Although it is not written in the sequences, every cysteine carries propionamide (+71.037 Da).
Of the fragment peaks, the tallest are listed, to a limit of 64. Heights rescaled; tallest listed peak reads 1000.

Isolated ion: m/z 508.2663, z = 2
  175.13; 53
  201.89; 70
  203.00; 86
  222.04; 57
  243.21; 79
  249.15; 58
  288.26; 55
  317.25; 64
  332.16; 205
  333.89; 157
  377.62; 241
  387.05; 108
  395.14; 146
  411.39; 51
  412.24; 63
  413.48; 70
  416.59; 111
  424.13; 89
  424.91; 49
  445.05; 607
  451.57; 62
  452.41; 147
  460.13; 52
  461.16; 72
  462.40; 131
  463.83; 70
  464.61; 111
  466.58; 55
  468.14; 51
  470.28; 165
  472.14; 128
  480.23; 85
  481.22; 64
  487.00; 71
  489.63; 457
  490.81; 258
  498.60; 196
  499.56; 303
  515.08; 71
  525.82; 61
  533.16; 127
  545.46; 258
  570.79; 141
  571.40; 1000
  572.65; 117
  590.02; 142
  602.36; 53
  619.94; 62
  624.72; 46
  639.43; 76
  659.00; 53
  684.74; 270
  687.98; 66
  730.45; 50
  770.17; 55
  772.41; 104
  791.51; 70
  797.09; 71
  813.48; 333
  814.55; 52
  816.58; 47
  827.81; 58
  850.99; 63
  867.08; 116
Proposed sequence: AMEIPDAIR
Est. probability: 98%
Calculated mass: 1014.5168 Da; Precursor error: +1.2 ppm
Marked peaks: 203.00 -> b2; 288.26 -> y2; 332.16 -> b3; 333.89 -> y6-H2O 2+; 445.05 -> b4; 499.56 -> prec-H2O 2+; 571.40 -> y5; 813.48 -> y7; 814.55 -> y7 13C

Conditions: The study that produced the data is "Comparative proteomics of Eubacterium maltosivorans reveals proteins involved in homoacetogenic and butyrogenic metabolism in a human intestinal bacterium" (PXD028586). organism=Eubacterium maltosivorans. Experimental condition: material: cells; time: late exponential phase. The protease here was trypsin. Peptides were fragmented with CID and the spectra were recorded on LTQ Orbitrap. MS2 resolution: low (0.5 m/z tolerance).